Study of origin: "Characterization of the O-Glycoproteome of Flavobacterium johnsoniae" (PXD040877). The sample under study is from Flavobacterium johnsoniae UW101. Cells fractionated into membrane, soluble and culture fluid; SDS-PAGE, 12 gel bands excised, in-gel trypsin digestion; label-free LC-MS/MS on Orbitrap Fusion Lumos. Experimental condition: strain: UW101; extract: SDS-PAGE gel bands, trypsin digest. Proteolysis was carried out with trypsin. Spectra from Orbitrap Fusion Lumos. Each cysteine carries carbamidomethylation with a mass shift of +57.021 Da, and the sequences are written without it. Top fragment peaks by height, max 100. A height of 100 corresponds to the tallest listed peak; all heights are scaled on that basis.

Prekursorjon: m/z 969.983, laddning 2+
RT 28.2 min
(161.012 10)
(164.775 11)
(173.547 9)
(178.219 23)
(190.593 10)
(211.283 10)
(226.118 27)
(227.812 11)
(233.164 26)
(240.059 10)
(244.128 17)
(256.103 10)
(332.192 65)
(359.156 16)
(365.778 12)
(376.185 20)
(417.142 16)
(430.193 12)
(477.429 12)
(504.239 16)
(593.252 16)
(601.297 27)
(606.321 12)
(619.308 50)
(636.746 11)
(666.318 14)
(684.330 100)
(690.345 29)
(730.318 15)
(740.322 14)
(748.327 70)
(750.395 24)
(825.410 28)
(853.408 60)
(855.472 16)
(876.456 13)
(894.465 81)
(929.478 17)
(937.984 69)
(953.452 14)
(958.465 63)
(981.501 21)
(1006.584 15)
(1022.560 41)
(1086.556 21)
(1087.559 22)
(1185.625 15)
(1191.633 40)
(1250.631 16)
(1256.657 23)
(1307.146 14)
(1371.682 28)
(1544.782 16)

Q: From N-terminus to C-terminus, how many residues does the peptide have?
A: 17 amino acid residues.

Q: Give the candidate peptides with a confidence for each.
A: LFDKDAYKPLPM(+15.99)GDGQK (almost certain)

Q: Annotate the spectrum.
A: 233.164 = a2, 332.192 = y3, 359.156 = internal DKD, 376.185 = b3, 417.142 = internal PM(+15.99)GD, 430.193 = y4-17, 504.239 = y5, 601.297 = b5-18, 619.308 = b5, 684.330 = y7-64, 690.345 = b6, 730.318 = y7-18, 748.327 = y7, 825.410 = a7, 853.408 = b7, 894.465 = y9-64, 937.984 = parent-64^2+, 958.465 = y9, 981.501 = b8, 1022.560 = y10-64, 1086.556 = y10, 1087.559 = y10 isotope, 1185.625 = y11-64, 1191.633 = b10, 1256.657 = y12-64, 1371.682 = y13-64

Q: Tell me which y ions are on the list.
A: y3, y5, y7, y9 and y10.

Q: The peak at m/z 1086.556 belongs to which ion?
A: The ion y10 accounts for m/z 1086.556: the last 10 residues (KPLPMGDGQK), charge 1+.

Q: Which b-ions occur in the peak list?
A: b3, b5, b6, b7, b8 and b10.